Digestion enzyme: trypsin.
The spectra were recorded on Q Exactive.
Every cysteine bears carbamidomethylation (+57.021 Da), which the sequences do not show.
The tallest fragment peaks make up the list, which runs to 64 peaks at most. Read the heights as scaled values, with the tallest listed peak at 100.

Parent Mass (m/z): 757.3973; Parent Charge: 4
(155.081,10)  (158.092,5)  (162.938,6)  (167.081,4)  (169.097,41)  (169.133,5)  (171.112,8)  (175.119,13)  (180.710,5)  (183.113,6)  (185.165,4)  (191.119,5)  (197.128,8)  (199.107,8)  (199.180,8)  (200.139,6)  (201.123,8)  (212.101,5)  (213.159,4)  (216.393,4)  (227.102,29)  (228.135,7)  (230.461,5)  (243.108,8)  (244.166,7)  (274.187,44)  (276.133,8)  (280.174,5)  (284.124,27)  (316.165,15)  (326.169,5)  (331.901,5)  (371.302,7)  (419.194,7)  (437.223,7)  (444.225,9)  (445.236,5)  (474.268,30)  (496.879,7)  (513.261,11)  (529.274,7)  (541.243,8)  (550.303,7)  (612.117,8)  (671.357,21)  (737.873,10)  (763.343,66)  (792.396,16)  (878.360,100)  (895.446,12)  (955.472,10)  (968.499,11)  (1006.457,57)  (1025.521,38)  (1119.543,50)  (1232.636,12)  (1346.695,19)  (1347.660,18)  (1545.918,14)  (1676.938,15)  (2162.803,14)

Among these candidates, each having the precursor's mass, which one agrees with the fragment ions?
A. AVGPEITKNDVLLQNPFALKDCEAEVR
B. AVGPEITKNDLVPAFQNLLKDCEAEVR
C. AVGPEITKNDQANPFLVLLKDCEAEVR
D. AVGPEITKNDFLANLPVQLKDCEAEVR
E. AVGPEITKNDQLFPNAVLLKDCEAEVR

Answer B: AVGPEITKNDLVPAFQNLLKDCEAEVR.

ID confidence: 0.99
Assigned peaks: 175.119 = y1, 274.187 = y2, 474.268 = y4, 763.343 = y6, 878.360 = y7, 1006.457 = y8, 1119.543 = y9, 1232.636 = y10, 1346.695 = y11, 737.873 = y12 2+, 895.446 = y15 2+, 171.112 = b2, 228.135 = b3, 1025.521 = b10, 513.261 = b10 2+, 158.092 = y1-NH3, 200.139 = a3, 155.081 = int. GP, 169.097 = int. PA, 169.133 = int. VP-CO, 185.165 = int. LV-CO, 197.128 = int. VP, 199.107 = int. PE-CO, 213.159 = int. LV, 227.102 = int. PE, 243.108 = int. QN, 276.133 = int. FQ, 284.124 = int. GPE, 316.165 = int. PAF, 444.225 = int. PAFQ